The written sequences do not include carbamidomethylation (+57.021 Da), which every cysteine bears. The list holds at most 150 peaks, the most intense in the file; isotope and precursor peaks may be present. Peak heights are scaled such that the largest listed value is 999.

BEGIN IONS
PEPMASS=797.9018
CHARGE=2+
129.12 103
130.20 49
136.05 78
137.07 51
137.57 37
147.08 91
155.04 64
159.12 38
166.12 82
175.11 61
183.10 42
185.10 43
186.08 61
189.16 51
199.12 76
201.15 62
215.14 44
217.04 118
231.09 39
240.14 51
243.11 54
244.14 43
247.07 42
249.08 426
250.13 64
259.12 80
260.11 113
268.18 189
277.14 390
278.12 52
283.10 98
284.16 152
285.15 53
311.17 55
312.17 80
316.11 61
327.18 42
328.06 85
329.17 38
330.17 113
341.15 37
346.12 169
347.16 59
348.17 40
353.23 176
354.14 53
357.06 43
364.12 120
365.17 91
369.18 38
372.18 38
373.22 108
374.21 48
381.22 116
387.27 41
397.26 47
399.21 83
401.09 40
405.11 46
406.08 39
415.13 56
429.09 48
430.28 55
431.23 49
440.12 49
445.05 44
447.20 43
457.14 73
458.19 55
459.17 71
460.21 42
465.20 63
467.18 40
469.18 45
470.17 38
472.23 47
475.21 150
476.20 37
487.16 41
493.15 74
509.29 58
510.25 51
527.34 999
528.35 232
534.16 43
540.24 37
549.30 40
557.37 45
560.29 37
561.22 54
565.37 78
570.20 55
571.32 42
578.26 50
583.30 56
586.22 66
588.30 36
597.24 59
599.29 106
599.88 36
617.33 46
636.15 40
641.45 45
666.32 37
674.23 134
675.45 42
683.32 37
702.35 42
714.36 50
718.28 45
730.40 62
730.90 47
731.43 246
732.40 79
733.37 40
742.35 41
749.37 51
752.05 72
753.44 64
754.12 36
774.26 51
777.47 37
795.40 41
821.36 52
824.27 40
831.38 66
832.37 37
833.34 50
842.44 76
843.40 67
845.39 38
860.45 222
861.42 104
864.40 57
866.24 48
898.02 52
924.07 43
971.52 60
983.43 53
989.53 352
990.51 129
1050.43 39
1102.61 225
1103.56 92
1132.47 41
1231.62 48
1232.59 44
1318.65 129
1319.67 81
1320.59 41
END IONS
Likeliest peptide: FESEIEEGFPGLLK
Est. probability: 0.99
Formula: C74H111N15O24
Share of listed intensity explained: 46%
Bonds covered: 11 of 13
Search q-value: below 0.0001
Source protein: Phosphoglycerate mutase (Tery_2181, Q113B2)
Location: 329-342
Protein's organism: Trichodesmium erythraeum
Measured neutral mass: 1593.789 Da
Stretches of unproven order: F1-E2, G8-F9
Annotation: 147.08 [y1] | 260.11 [y2] | 373.22 [y3] | 430.28 [y4] | 527.34 [y5] | 731.43 [y7] | 860.45 [y8] | 989.53 [y9] | 1102.61 [y10] | 1231.62 [y11] | 1318.65 [y12] | 277.14 [b2] | 364.12 [b3] | 493.15 [b4] | 864.40 [b7] | 129.12 [y1-18] | 243.11 [y2-17] | 509.29 [y5-18] | 714.36 [y7-17] | 842.44 [y8-18] | 971.52 [y9-18] | 259.12 [b2-18] | 346.12 [b3-18] | 475.21 [b4-18] | 588.30 [b5-18] | 1050.43 [b9-18] | 249.08 [a2] | 465.20 [a4] | 578.26 [a5] | 476.20 [b4-18 iso1] | 528.35 [y5 iso1] | 732.40 [y7 iso1] | 861.42 [y8 iso1] | 990.51 [y9 iso1] | 1103.56 [y10 iso1] | 1232.59 [y11 iso1] | 1319.67 [y12 iso1]

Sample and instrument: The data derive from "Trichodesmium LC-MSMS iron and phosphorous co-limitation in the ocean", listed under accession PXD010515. The sample is from Trichodesmium erythraeum IMS101. Sample conditions: strain: IMS101. Proteins were digested with trypsin. Acquisition was done on Orbitrap Fusion. Fragment m/z values are accurate only to about 0.5.